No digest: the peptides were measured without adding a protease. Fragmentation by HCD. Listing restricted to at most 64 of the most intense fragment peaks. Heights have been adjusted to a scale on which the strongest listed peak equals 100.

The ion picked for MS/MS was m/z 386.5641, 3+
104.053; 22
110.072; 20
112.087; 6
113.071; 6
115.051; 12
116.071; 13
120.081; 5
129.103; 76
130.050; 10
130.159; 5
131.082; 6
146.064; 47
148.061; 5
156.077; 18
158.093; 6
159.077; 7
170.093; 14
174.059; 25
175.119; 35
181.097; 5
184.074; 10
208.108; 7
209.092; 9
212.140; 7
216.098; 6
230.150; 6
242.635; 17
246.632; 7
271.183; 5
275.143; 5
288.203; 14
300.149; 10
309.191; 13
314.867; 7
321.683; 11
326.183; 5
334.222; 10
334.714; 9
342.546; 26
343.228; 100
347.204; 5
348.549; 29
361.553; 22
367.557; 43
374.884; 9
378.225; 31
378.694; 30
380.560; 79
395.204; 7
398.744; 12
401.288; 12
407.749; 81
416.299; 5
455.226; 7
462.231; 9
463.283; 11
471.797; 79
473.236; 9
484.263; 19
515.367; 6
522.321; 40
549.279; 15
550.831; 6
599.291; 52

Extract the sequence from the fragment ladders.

Taking the precursor at m/z 386.5641 with its charge of 3+, we get a neutral mass of 1156.670 Da.

y-ion series, C-terminus onward, starting at 19.018 (water plus a proton):
y1 175.119: +156.101 = R
y2 288.203: +113.084 = L/I
y3 401.288: +113.085 = L/I
From the final y ion to the whole peptide (MH+): 756.39 = an open gap

Start at 1.007 (a proton) and follow the b series from the N-terminus:
b ion 115.051: +114.044 = perhaps N, or G + G
b ion 216.098: +101.047 = T
b ion 473.236: +257.138 = tentatively E + K, or R + T, order unknown

Joining the ladders at b 473.236 and y 401.288: 284.16 = tentatively Q + R, order unknown

Putting the steps together: <gap 114.044>T<gap 257.138><gap 284.16>LLR. This is not a full sequence. Any L could be I.

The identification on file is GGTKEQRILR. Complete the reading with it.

114.044 Da is GG, whose residues add up to 114.043.
257.138 Da is KE, whose residues add up to 257.138.
284.16 Da is QR, whose residues add up to 284.160.
Its calculated mass is 1156.668 Da, and the precursor gives 1156.670.

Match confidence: 0.99
Explained peaks: 175.119 = y1 +R, 288.203 = y2 +L, 401.288 = y3 +I, 343.228 = y5²⁺ +QR, 407.749 = y6²⁺ +E, 471.797 = y7²⁺ +K, 314.867 = y7³⁺, 522.321 = y8²⁺ +T, 348.549 = y8³⁺, 550.831 = y9²⁺ +G, 367.557 = y9³⁺, 115.051 = b2 +GG, 216.098 = b3 +T, 473.236 = b5 +KE, 158.093 = y1-NH3, 334.714 = y5-NH3²⁺, 398.744 = y6-H2O²⁺, 463.283 = y7-NH3²⁺, 326.183 = b4-H2O, 455.226 = b5-H2O, 380.560 = precursor-H2O³⁺, 131.082 = int. GT-CO, 159.077 = int. GT, 212.140 = int. TK-H2O, 230.150 = int. TK, 112.087 = imm. R-NH3